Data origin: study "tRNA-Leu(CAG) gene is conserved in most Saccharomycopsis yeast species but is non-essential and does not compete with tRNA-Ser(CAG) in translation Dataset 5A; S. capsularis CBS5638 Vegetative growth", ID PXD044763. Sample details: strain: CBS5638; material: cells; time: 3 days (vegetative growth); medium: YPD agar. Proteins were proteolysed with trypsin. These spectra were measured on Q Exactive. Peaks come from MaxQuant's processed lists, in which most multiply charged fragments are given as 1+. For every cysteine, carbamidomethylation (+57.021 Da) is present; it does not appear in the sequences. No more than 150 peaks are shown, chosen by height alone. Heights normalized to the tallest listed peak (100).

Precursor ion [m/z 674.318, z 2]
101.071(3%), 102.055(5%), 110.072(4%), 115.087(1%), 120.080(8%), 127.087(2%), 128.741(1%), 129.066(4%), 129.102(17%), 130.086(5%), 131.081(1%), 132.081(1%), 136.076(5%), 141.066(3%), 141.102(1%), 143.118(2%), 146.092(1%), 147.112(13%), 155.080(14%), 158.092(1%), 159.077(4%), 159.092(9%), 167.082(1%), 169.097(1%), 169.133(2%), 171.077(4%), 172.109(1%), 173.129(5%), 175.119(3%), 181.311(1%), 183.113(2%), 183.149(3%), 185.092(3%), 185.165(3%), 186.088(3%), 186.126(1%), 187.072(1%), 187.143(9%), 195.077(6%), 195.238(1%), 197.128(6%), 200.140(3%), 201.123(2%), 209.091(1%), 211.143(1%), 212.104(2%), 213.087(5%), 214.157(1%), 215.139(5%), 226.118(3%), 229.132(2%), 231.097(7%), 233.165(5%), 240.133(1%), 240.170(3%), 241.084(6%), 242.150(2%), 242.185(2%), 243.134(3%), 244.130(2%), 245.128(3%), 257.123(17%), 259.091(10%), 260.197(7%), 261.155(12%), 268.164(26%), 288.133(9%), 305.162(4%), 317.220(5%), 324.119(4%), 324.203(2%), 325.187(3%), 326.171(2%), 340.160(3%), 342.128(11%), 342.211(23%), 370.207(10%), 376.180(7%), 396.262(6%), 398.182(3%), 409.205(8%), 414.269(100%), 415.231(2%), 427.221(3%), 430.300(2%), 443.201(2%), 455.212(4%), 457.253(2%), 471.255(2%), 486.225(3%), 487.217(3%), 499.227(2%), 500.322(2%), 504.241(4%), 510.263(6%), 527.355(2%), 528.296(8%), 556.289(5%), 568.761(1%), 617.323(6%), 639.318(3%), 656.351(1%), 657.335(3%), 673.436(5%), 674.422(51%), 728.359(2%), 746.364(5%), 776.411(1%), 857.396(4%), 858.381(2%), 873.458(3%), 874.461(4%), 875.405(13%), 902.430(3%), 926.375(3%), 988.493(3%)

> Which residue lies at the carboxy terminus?
Residue: lysine (K).

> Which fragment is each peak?
147.112 = y1, 261.155 = y2, 376.180 = y3, 504.241 = y4, 617.323 = y5, 746.364 = y6, 875.405 = y7, 988.493 = y8, 259.091 = b2, 129.102 = y1-H2O, 130.086 = y1-NH3, 244.130 = y2-NH3, 486.225 = y4-H2O, 487.217 = y4-NH3, 728.359 = y6-H2O, 857.396 = y7-H2O, 858.381 = y7-NH3, 241.084 = b2-H2O, 342.128 = b3-H2O, 455.212 = b4-H2O, 102.055 = a1, 231.097 = a2, 101.071 = imm. Q

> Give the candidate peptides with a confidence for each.
EETLEELQDNK
Est. probability: 0.99

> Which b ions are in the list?
b2.

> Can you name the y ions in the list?
y1, y2, y3, y4, y5, y6, y7 and y8.

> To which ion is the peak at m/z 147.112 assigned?
You are looking at y1 at m/z 147.112, which corresponds to the last residue (K), charge 1+.

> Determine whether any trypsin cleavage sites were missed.
It has none.